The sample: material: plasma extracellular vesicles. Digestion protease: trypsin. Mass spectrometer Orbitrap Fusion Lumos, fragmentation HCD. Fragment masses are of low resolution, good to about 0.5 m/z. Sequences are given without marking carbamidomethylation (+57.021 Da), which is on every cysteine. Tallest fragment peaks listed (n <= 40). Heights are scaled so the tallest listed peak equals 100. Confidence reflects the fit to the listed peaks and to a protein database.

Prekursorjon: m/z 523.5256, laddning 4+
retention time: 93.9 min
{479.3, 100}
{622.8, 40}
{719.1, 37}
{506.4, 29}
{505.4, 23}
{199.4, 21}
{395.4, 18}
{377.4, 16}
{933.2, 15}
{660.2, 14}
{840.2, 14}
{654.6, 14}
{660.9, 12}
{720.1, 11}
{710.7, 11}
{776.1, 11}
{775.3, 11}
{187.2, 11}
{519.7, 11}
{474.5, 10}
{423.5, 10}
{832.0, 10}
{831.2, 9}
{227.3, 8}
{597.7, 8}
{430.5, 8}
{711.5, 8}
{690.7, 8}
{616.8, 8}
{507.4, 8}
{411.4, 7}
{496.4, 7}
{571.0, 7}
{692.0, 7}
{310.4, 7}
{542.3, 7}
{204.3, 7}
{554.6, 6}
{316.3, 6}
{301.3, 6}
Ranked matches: {"ILGEELGFASLHDLQLLGK, carrying a calcium ion in place of two protons (+37.947 Da) at an undetermined site": "90%"}
Observed mass: 2090.073 Da
Ions assigned: y2 (204.3), y12²⁺ (690.7), y13²⁺ (719.1), y14²⁺ (775.3), y15²⁺ (840.2), y17²⁺ (933.2), y17³⁺ (622.8), y18³⁺ (660.2), b2 (227.3), b5 (542.3), b13²⁺ (710.7), y4 or b8²⁺ (430.5)